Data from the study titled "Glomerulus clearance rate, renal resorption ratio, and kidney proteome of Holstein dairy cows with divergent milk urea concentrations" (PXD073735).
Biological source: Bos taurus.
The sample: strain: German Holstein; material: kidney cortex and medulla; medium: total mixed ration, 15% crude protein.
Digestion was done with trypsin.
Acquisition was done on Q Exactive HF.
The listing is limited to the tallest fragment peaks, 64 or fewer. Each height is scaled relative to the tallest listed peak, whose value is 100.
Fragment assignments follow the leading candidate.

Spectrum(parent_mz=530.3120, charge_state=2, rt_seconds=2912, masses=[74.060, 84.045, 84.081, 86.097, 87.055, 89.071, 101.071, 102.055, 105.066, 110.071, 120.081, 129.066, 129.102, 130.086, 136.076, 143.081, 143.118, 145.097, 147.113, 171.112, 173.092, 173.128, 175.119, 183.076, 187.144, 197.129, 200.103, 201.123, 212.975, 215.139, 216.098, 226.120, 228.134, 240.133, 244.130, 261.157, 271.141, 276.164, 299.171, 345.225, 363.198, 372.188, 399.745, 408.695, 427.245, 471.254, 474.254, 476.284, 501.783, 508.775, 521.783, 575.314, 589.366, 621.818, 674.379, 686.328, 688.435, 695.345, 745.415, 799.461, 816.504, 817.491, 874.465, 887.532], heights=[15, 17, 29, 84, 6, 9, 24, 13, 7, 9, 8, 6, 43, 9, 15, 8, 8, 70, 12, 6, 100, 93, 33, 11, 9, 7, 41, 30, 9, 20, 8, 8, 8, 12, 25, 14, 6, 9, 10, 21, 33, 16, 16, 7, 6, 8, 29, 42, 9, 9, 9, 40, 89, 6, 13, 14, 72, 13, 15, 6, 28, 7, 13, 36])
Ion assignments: y(1) +R at 175.119 | y(2) +T at 276.164 | y(3) +S at 363.198 | y(4) +L at 476.284 | y(5) +L at 589.366 | y(6) +V at 688.435 | y(8) +AQ at 887.532 | b(2) +TA at 173.092 | b(3) +A at 244.130 | b(4) +Q at 372.188 | b(5) +V at 471.254 | y(7)-NH3 at 799.461 | y(7)-H2O 2+ at 399.745 | b(3)-H2O at 226.120 | a(1) at 74.060 | a(2) at 145.097 | int(AA) at 143.081 | int(AQ) at 200.103 | int(QV) at 228.134 | int(AAQ) at 271.141 | int(AQV) at 299.171 | immonium Q-NH3 at 84.045 | immonium L/I at 86.097 | immonium Q at 101.071
Candidates:
1. TAAQVLLSTR	99%
Mods: none | Mass error: +1.0 ppm | Explained intensity: 55% | Backbone bonds with an ion: 8 of 9 | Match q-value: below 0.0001 | Organism: Bos taurus | Order taken from the database: T1-A2
Looks chimeric with: SLEEEKEAVTEAVR (3+, m/z 530.61): b(2) at 201.123 | y(3) at 345.225 | y(5) at 575.314 | y(6) at 674.379 | y(7) at 745.415 | y(8) at 874.465